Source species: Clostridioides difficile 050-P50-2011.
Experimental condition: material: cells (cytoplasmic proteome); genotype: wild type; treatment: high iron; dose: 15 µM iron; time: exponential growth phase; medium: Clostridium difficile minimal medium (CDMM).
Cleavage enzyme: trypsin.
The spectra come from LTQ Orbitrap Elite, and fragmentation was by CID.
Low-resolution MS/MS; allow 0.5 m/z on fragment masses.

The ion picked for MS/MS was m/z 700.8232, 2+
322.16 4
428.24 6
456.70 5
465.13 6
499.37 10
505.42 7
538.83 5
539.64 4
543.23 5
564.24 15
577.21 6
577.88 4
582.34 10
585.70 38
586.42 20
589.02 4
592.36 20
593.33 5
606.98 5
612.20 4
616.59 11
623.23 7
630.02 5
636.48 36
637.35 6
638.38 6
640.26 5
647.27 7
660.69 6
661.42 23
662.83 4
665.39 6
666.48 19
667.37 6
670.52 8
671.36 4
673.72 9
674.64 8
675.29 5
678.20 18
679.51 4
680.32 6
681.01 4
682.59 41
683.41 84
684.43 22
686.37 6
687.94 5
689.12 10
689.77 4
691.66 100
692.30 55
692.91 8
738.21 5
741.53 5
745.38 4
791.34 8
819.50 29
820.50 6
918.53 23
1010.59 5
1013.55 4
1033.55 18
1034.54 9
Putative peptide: ETHDVNISNSER (very high)
Modified residues: none; Molecular formula: C55H89N19O24; Calculated monoisotopic mass: 1399.6328 Da; Mass error: -0.7 ppm; Explained intensity: 39%; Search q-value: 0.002; Residues the ladder does not order: N6-I7, S10-R12
What each peak is: [(691.66, "parent-H2O 2+"), (585.70, "y10 2+"), (636.48, "y11 2+"), (819.50, "y7"), (918.53, "y8"), (592.36, "y5"), (1033.55, "y9"), (564.24, "b5-H2O"), (582.34, "b5"), (1034.54, "y9 iso1"), (791.34, "b7-H2O"), (505.42, "y4"), (820.50, "y7 iso1"), (593.33, "y5 iso1"), (1010.59, "b9")]